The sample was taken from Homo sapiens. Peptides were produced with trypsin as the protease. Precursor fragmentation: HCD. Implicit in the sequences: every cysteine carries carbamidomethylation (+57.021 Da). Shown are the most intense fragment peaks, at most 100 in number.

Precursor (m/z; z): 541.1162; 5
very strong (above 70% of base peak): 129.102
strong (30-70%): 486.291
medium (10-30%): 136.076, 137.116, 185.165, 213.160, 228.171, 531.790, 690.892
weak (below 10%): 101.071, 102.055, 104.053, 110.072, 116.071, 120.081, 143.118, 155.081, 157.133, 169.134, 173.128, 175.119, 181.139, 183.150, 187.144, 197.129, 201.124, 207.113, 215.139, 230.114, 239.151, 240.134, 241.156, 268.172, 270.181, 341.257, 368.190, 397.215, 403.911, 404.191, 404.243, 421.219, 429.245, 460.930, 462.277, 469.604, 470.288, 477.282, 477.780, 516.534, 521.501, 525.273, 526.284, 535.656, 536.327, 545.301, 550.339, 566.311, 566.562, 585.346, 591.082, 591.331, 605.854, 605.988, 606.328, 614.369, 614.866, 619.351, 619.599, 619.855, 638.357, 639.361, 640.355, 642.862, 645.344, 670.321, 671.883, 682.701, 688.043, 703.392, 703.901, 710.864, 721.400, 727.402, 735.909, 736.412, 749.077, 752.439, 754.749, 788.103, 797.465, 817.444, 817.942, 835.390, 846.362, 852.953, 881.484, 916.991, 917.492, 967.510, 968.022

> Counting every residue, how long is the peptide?
Residue count: 24.

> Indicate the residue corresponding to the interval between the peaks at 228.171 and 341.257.
Between the peaks lies a gap of 113.086, matching leucine or isoleucine (L/I), for which the residue mass is 113.084.

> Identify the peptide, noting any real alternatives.
VKIVTVKTQAYQDQKPGTSGLRKR (0.99)

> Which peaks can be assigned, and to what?
101.071,imm Q
136.076,imm Y
175.119,y1
228.171,b2
341.257,b3
429.245,int KTQA
477.282,y9-H2O++
477.780,y9-NH3++
486.291,y9++
545.301,y14+++
550.339,y10++
605.854,y11-NH3++
614.369,y11++
614.866,y11++ isotope
645.344,y17+++
671.883,y12++
688.043,y18+++
727.402,y13-NH3++
735.909,y13++
736.412,y13++ isotope
754.749,y20+++
817.444,y14++
817.942,y14++ isotope
916.991,y16++
917.492,y16++ isotope
967.510,y17++

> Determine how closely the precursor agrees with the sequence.
Calculated m/z 541.1153 implies an error of +1.8 ppm.

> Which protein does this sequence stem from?
Phosphoglucomutase-1 (PGM1, P36871), residues 2 to 25.

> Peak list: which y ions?
y1, y9, y10, y11, y12, y13, y14, y16, y17, y18 and y20.